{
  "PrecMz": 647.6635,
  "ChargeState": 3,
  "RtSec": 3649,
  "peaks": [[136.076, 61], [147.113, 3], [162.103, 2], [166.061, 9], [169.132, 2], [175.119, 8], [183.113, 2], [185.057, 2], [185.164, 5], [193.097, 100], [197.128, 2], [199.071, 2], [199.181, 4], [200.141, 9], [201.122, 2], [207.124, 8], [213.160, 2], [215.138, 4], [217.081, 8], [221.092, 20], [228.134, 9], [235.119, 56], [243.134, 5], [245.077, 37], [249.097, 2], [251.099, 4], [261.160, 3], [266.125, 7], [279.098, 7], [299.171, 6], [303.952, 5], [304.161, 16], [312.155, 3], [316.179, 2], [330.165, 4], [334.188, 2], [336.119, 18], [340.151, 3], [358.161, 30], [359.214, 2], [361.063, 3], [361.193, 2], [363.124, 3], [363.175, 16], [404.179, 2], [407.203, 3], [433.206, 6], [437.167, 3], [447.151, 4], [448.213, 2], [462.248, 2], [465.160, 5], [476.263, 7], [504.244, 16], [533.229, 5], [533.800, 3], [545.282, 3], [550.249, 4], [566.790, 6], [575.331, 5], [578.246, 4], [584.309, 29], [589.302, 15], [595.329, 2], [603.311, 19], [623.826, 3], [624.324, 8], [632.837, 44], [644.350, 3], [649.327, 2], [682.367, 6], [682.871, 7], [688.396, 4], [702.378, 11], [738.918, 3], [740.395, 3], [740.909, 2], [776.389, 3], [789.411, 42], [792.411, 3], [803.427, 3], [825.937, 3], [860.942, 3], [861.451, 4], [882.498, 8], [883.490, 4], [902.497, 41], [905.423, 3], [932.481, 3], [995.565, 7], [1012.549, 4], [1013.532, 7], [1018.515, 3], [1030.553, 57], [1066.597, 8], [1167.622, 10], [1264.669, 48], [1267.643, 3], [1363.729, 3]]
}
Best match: GYDELVPHQISVVAEER (confidence 99%)
Modifications: none; Explained intensity: 81%; Backbone bonds with an ion: 15 of 16; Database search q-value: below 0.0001; From protein: Glycogen debranching enzyme (Agl, F8VPN4); Neutral mass: 1939.969 Da
Peak assignments:
m/z 136.076: imm(Y)
m/z 169.132: internal-VP-28
m/z 175.119: y1
m/z 183.113: internal-IS-18
m/z 185.164: internal-LV-28
m/z 193.097: a2
m/z 197.128: internal-VP
m/z 201.122: internal-IS
m/z 207.124: internal-PH-28
m/z 213.160: internal-LV
m/z 215.138: internal-EL-28
m/z 217.081: internal-DE-28
m/z 221.092: b2
m/z 235.119: internal-PH
m/z 243.134: internal-EL
m/z 245.077: internal-DE
m/z 266.125: internal-HQ
m/z 279.098: internal-YD
m/z 304.161: y2
m/z 334.188: internal-VPH
m/z 336.119: b3
m/z 340.151: internal-DEL-18
m/z 358.161: internal-DEL
m/z 363.175: internal-PHQ
m/z 433.206: y3
m/z 437.167: a4
m/z 447.151: b4-18
m/z 462.248: internal-VPHQ
m/z 465.160: b4
m/z 476.263: internal-PHQI
m/z 504.244: y4
m/z 550.249: a5
m/z 578.246: b5
m/z 584.309: y10^2
m/z 603.311: y5
m/z 623.826: y11-18^2
m/z 624.324: y11-17^2
m/z 632.837: y11^2
m/z 682.367: y12^2
m/z 682.871: y12^2 iso1
m/z 702.378: y6
m/z 738.918: y13^2
m/z 789.411: y7
m/z 803.427: y14^2
m/z 860.942: y15^2
m/z 861.451: y15^2 iso1
m/z 902.497: y8
m/z 1012.549: y9-18
m/z 1013.532: y9-17
m/z 1030.553: y9
m/z 1167.622: y10
m/z 1264.669: y11
m/z 1363.729: y12

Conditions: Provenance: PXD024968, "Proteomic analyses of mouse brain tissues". This one is from Mus musculus. Proteolysis was carried out with trypsin. The instrument in this experiment was Q Exactive HF; ions were fragmented by HCD.